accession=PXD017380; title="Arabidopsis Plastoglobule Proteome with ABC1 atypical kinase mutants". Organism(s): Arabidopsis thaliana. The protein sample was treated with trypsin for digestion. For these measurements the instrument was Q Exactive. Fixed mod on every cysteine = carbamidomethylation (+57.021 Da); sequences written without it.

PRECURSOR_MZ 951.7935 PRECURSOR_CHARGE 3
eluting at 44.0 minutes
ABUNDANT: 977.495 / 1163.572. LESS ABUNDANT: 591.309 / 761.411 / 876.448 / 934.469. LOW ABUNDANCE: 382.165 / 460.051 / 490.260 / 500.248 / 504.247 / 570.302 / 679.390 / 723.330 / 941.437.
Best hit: EAGAAVAAESSTGTWTTVWTDGLTSLDR
Certainty: 60%
Other candidates: none of these (40%)
Peaks accounted for: 490.260 is y4, 591.309 is y5, 761.411 is y7, 876.448 is y8, 977.495 is y9, 1163.572 is y10, 382.165 is b5-H2O